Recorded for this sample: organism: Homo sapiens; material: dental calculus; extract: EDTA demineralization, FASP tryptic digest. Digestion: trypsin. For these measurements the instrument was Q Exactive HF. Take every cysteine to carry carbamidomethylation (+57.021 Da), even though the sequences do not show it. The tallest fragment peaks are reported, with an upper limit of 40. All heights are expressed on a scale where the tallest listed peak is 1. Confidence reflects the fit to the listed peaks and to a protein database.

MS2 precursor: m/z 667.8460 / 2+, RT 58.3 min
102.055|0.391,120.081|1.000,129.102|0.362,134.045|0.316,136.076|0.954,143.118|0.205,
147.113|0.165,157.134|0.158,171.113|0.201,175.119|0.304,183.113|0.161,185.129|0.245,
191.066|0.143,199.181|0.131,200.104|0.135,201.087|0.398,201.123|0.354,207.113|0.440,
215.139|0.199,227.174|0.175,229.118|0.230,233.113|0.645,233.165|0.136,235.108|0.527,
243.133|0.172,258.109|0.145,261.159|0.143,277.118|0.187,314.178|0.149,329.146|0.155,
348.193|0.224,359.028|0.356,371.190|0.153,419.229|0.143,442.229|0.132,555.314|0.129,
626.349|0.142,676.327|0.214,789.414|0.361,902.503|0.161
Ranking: {"AYIAQELLAEVD": "99%"}
Modifications: none; Elemental formula: C60H95N13O21; Theoretical neutral mass: 1333.6765 Da; Error: +0.7 ppm; Specificity: one end was not made by the enzyme; Residues whose order the peaks leave open: A1-Y2, Q5-E6, A9-E10
Ion assignments:
134.045 → y1+
233.113 → y2+
235.108 → b2+
348.193 → b3+
419.229 → b4+
676.327 → b6+
789.414 → b7+
902.503 → b8+
207.113 → a2+
329.146 → int. AQE
371.190 → int. QEL
442.229 → int. IAQE
102.055 → Imm-E
136.076 → Imm-Y